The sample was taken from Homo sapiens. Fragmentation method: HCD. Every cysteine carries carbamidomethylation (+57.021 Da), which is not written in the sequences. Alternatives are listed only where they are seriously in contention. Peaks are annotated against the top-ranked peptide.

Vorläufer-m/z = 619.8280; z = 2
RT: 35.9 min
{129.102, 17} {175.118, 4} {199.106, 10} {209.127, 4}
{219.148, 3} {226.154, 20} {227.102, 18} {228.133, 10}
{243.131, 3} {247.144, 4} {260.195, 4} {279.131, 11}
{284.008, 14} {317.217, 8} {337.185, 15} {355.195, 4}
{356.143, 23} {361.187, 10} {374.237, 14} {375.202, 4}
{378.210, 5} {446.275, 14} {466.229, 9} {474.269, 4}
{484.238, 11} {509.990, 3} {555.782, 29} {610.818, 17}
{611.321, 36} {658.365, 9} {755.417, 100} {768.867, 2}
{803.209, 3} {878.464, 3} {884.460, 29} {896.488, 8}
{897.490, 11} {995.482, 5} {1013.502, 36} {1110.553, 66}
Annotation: 175.118 y1, 199.106 PE-CO internal, 209.127 b2-NH3, 226.154 b2, 227.102 PE internal, 337.185 b3-H2O, 355.195 b3, 356.143 PEE internal, 378.210 y6++, 466.229 b4-H2O, 484.238 b4, 555.782 y9++, 610.818 precursor-H2O++, 611.321 precursor-NH3++, 658.365 y5, 755.417 y6, 878.464 b8, 884.460 y7, 995.482 y8-H2O, 1013.502 y8, 1110.553 y9
Peptide candidates: {"KPEEPPSIWR": "99%"}
PTMs: none; Elemental formula: C57H87N15O16; Calculated monoisotopic mass: 1237.6455 Da; Precursor mass error: -3.3 ppm; Intensity explained: 75%; Bonds covered: 7 of 9; Organism: Homo sapiens; Residues the ladder does not order: P6-I8